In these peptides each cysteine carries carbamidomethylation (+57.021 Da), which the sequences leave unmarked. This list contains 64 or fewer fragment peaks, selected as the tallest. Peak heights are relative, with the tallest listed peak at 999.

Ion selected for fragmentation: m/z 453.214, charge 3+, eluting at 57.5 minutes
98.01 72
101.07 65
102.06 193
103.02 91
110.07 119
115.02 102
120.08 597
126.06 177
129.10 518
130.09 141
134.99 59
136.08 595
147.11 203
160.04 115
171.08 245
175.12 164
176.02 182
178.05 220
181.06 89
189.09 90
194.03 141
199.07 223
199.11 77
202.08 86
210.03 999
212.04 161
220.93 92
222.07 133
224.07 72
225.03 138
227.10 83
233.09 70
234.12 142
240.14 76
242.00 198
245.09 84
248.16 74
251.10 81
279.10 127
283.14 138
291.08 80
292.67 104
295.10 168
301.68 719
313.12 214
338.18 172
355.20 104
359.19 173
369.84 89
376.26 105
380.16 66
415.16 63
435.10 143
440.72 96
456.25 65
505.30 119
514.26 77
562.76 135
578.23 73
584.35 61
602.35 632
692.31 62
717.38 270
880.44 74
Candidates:
1) ESNFYDPEKTK | 0.99
Theoretical neutral mass: 1356.6198 Da; Matched intensity: 54%
Annotated peaks: 102.06 a1; 120.08 Imm-F; 129.10 y1-H2O; 130.09 y1-NH3; 136.08 Imm-Y; 147.11 y1; 189.09 a2; 199.07 b2-H2O; 199.11 int. PE-CO; 202.08 int. SN; 227.10 int. PE; 248.16 y2; 251.10 int. YD-CO; 279.10 int. YD; 292.67 y5-H2O²⁺; 301.68 y5²⁺; 313.12 b3-H2O; 355.20 int. PEK; 359.19 y6²⁺; 376.26 y3; 440.72 y7²⁺; 456.25 int. PEKT; 505.30 y4; 514.26 y8²⁺; 562.76 y9-NH3²⁺; 584.35 y5-H2O; 602.35 y5; 717.38 y6; 880.44 y7

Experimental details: Sampled organism(s): Nicotiana benthamiana. The study examines protein partners of Arabidopsis nuclear RNase P and RNase Z, focusing on the tRNA methyltransferase TRM1A. Tagged Arabidopsis TRM1A (CFP-HA) was transiently expressed in Nicotiana benthamiana leaves, alone or together with FLAG-tagged nuclear RNase Z (TRZ3), and co-purifying proteins were identified by immunoprecipitation and mass spectrometry in triplicate. Conditions of this sample: material: leaves; extract: immunoprecipitation. The proteins were cleaved with trypsin. Spectra were acquired on Q Exactive.